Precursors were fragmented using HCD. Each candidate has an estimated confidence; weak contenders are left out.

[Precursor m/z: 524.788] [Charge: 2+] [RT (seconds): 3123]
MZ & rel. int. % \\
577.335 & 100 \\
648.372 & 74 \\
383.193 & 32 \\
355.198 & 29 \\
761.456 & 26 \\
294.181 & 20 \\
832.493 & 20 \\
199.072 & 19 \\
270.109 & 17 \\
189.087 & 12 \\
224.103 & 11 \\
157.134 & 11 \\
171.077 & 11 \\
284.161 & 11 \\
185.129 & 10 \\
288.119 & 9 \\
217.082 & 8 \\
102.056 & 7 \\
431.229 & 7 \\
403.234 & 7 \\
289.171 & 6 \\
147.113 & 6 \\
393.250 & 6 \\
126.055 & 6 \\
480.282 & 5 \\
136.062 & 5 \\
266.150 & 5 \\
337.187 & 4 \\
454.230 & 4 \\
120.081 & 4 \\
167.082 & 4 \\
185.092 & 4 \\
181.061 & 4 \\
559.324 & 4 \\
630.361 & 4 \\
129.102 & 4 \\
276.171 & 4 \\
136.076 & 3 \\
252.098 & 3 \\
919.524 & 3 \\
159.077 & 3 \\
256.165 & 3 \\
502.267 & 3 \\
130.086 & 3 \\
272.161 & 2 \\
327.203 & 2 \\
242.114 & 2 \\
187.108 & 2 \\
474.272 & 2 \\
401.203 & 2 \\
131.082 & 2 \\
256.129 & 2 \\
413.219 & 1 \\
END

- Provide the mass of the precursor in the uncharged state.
  1047.561 Da, calculated as (m/z − 1.00728) × 2.

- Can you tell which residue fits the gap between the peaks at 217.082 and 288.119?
  Gap of 71.037 observed, consistent with residue mass 71.037 for alanine (A).

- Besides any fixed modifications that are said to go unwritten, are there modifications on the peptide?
  No.

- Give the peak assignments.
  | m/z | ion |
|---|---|
| 102.056 | a1 |
| 120.081 | F immonium |
| 129.102 | y1-H2O |
| 130.086 | y1-NH3 |
| 131.082 | internal SA-CO |
| 147.113 | y1 |
| 157.134 | internal AL-CO |
| 159.077 | internal SA |
| 167.082 | internal PS-H2O |
| 185.092 | internal PS |
| 185.129 | internal AL |
| 187.108 | internal SV |
| 189.087 | a2 |
| 199.072 | b2-H2O |
| 217.082 | b2 |
| 256.129 | internal APS |
| 256.165 | internal ALA |
| 266.150 | internal PSV-H2O |
| 270.109 | b3-H2O |
| 272.161 | internal SAL |
| 276.171 | y2-H2O |
| 284.161 | internal PSV |
| 288.119 | b3 |
| 289.171 | y5^2+ |
| 294.181 | y2 |
| 355.198 | internal APSV |
| 383.193 | b4-H2O |
| 393.250 | y3 |
| 401.203 | b4 |
| 431.229 | internal PSVF |
| 454.230 | b5-H2O |
| 480.282 | y4 |
| 559.324 | y5-H2O |
| 577.335 | y5 |
| 630.361 | y6-H2O |
| 648.372 | y6 |
| 761.456 | y7 |
| 832.493 | y8 |
| 919.524 | y9 |

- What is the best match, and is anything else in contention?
  ESALAPSVFK
Reliability: confident, 99%